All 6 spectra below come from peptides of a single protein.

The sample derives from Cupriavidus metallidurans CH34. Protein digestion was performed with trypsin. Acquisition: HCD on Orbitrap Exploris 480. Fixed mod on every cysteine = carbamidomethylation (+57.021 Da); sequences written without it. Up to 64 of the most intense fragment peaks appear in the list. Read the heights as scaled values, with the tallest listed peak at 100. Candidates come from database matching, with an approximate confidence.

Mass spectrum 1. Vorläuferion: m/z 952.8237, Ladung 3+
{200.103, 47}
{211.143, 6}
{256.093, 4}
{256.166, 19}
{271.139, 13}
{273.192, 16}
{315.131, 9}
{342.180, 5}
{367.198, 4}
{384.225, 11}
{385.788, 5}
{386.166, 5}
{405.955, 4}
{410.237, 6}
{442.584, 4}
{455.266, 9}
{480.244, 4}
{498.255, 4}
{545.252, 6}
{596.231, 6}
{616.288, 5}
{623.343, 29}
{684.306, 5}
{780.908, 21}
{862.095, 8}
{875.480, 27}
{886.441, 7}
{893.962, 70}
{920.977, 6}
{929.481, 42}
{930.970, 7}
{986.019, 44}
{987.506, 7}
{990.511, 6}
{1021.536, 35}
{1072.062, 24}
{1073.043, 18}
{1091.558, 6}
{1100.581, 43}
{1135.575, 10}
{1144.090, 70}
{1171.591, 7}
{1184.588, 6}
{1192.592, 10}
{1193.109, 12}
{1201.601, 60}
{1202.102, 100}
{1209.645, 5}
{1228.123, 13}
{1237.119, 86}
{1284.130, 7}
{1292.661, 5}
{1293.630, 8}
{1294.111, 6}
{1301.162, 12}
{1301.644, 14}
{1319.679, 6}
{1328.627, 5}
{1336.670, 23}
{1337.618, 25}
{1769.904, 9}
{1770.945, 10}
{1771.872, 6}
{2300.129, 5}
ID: AIAQADSGTALAPESLDRVDNALTVAMR
Chance of being right: 99%
Lower-ranked matches: none close
Marked peaks: {"1202.102": "y23^2+i", "1237.119": "y24^2", "893.962": "y16^2", "1144.090": "y22^2", "1201.601": "y23^2", "200.103": "int. AQ", "986.019": "y18^2", "1100.581": "y21^2", "929.481": "y17^2", "1021.536": "y19^2", "623.343": "y11^2", "875.480": "y8", "1072.062": "y20^2", "1336.670": "y26^2", "780.908": "y14^2", "256.166": "b3", "271.139": "int. AQA", "1228.123": "y24-H2O^2", "1301.162": "y25^2", "1193.109": "y23-NH3^2", "384.225": "b4", "1135.575": "y22-NH3^2", "1192.592": "y23-H2O^2", "1769.904": "y16-NH3", "315.131": "int. QAD", "455.266": "b5", "886.441": "b10", "1091.558": "y21-H2O^2", "920.977": "y17-NH3^2", "990.511": "y9", "1292.661": "y25-NH3^2", "386.166": "int. AQAD", "367.198": "b4-NH3"}

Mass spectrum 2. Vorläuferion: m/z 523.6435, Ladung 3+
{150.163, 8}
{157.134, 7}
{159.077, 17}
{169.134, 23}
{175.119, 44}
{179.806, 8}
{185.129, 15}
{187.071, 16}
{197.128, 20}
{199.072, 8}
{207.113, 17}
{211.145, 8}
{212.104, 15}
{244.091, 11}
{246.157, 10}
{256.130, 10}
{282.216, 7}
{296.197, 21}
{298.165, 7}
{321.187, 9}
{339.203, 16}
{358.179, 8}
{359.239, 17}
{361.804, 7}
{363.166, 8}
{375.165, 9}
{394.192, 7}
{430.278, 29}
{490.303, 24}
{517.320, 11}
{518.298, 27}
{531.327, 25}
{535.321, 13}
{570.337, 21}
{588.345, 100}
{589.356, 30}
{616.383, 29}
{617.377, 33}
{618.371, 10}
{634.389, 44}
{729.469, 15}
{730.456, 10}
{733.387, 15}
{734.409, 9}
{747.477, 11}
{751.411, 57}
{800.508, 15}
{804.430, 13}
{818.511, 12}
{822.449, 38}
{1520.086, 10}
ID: QPLPVVLAYGTAIAR
Chance of being right: 99%
Lower-ranked matches: none close
Marked peaks: {"588.345": "y6", "751.411": "y7", "634.389": "b6", "175.119": "y1", "822.449": "y8", "616.383": "b6-H2O", "430.278": "y4", "518.298": "b5-NH3", "531.327": "y5", "169.134": "int. PV-CO", "570.337": "y6-H2O", "296.197": "int. PVV", "197.128": "int. PV", "159.077": "int. GT", "359.239": "y3", "339.203": "b3", "800.508": "b8-H2O", "185.129": "int. LA", "729.469": "b7-H2O", "535.321": "b5", "804.430": "y8-H2O", "818.511": "b8", "517.320": "b5-H2O", "747.477": "b7", "246.157": "y2", "730.456": "b7-NH3", "321.187": "b3-H2O", "211.145": "int. PL", "157.134": "int. LA-CO"}

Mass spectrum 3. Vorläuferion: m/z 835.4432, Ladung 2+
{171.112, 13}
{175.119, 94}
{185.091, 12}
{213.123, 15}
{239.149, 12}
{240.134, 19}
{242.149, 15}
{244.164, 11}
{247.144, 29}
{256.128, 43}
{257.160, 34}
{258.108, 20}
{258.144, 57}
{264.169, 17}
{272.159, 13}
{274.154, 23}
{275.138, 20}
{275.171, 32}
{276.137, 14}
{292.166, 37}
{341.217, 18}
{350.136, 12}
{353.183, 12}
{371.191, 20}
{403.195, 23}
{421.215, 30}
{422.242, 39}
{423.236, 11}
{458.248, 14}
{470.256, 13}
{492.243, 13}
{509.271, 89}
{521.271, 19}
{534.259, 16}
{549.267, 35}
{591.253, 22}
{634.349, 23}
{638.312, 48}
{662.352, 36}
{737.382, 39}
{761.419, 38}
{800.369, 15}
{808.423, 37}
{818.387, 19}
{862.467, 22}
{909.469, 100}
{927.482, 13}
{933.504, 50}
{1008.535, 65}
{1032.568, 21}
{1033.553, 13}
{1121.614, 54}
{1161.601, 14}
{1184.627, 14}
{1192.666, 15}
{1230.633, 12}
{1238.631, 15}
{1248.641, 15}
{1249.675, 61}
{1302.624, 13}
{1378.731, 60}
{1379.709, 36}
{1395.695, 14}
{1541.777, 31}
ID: KYEGALVTAVESFQK
Chance of being right: 99%
Lower-ranked matches: none close
Marked peaks: {"909.469": "y8", "509.271": "y4", "1008.535": "y9", "1249.675": "y12", "1378.731": "y13", "258.144": "y2-NH3", "1121.614": "y10", "933.504": "b9", "638.312": "y5", "737.382": "y6", "422.242": "y3", "761.419": "b7", "292.166": "b2", "808.423": "y7", "662.352": "b6", "549.267": "b5", "257.160": "y2-H2O", "275.171": "y2", "1541.777": "y14", "421.215": "b3", "403.195": "b3-H2O", "274.154": "b2-H2O", "862.467": "b8", "1032.568": "b10", "275.138": "b2-NH3", "258.108": "int. EGA", "371.191": "int. EGAL", "521.271": "a5", "341.217": "int. GALV", "264.169": "a2", "1192.666": "y11", "1248.641": "b12", "242.149": "int. GAL", "458.248": "b9-H2O^2", "1161.601": "b11", "1395.695": "b13", "272.159": "int. VTA", "171.112": "int. AV", "492.243": "y4-NH3", "1230.633": "b12-H2O", "350.136": "int. YEG"}

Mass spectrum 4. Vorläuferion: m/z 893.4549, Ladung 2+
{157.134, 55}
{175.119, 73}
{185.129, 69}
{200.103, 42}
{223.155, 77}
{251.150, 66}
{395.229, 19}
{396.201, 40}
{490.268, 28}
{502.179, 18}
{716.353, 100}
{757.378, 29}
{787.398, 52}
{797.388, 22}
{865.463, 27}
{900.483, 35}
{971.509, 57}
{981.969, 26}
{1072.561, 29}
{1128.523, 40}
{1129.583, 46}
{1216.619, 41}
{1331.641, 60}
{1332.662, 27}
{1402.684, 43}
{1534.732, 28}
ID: AIAQADSGTALAPESLDR
Chance of being right: 99%
Lower-ranked matches: none close
Marked peaks: {"716.353": "y6", "175.119": "y1", "185.129": "b2", "1331.641": "y13", "971.509": "y9", "157.134": "a2", "787.398": "y7", "1129.583": "y11", "1402.684": "y14", "200.103": "int. AQ", "1216.619": "y12", "900.483": "y8", "1072.561": "y10", "490.268": "y4", "797.388": "b9-H2O"}

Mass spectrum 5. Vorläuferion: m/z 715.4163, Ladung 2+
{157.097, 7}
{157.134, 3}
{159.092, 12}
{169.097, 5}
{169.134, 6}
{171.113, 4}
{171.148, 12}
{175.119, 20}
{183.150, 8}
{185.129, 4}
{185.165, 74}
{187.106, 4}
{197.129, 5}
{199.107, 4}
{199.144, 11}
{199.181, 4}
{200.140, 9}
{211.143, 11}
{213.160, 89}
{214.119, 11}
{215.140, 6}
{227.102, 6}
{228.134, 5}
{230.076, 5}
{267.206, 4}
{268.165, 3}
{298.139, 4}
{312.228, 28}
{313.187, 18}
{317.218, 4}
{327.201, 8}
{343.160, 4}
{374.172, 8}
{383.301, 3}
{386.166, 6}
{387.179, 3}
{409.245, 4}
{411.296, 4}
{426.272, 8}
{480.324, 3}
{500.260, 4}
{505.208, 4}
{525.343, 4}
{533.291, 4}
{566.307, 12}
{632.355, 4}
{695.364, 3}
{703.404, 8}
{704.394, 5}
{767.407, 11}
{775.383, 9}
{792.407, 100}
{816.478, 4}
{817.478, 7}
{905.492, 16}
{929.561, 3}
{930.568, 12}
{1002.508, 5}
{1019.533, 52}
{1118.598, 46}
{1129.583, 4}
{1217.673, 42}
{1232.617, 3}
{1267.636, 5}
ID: VIVVNIPEFMLR
Chance of being right: 99%
Lower-ranked matches: none close
Marked peaks: {"792.407": "y6", "213.160": "b2", "185.165": "a2", "1019.533": "y8", "1118.598": "y9", "1217.673": "y10", "312.228": "b3", "175.119": "y1", "313.187": "int. VVN", "905.492": "y7", "171.148": "int. VV-CO", "566.307": "y4", "214.119": "int. VN", "199.144": "int. VV", "211.143": "int. IP", "775.383": "y6-NH3", "200.140": "int. NI-CO", "374.172": "int. PEF", "426.272": "int. IVVN", "327.201": "int. VNI", "183.150": "int. IP-CO", "227.102": "int. PE", "228.134": "int. NI", "1002.508": "y8-NH3", "411.296": "b4", "525.343": "b5", "505.208": "int. PEFM", "199.107": "int. PE-CO", "383.301": "a4"}

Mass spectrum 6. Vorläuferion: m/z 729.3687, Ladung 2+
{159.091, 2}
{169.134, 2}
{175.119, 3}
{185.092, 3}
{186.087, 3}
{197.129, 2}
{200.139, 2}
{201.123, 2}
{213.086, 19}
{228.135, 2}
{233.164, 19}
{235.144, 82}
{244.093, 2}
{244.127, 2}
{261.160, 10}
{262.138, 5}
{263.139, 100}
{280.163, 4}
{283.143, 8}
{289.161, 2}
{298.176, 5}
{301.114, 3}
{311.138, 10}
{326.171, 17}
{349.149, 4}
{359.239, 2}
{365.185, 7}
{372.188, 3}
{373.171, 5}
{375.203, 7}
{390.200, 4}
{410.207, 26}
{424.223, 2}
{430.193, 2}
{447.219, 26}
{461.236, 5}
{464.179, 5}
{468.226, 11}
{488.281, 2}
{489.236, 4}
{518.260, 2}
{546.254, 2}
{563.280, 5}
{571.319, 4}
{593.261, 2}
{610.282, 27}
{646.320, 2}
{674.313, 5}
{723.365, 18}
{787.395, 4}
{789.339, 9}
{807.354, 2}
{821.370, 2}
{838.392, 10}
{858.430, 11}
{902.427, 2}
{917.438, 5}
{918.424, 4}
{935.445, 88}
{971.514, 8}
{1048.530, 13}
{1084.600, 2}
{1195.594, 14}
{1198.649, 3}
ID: VYFLPDIYGQDK
Chance of being right: 99%
Lower-ranked matches: none close
Marked peaks: {"263.139": "b2", "935.445": "y8", "235.144": "a2", "610.282": "y5", "410.207": "b3", "447.219": "y4", "213.086": "int. PD", "233.164": "int. FL-CO", "723.365": "y6", "326.171": "int. LPD", "1195.594": "y10", "1048.530": "y9", "468.226": "y8^2", "261.160": "int. FL", "838.392": "y7", "311.138": "int. YF", "283.143": "int. YF-CO", "262.138": "y2", "917.438": "y8-H2O", "373.171": "y3-NH3", "464.179": "int. YGQD", "674.313": "int. PDIYGQ", "918.424": "y8-NH3", "390.200": "y3", "489.236": "int. PDIY", "349.149": "int. YGQ", "372.188": "y3-H2O", "185.092": "int. PD-CO", "186.087": "int. GQ", "301.114": "int. GQD", "593.261": "y5-NH3", "430.193": "y4-NH3", "546.254": "int. PDIYG", "244.093": "int. QD", "821.370": "y7-NH3", "244.127": "y2-H2O", "424.223": "int. YFL"}

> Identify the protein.
L,D-TPase catalytic domain-containing protein (Rmet_3815, Q1LGP1).

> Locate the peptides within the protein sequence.
AIAQADSGTALAPESLDR (84-101), AIAQADSGTALAPESLDRVDNALTVAMR (84-111), KYEGALVTAVESFQK (230-244), VIVVNIPEFMLR (291-302), QPLPVVLAYGTAIAR (485-499), VYFLPDIYGQDK (504-515).

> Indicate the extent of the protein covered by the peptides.
82 of 540 residues (15%).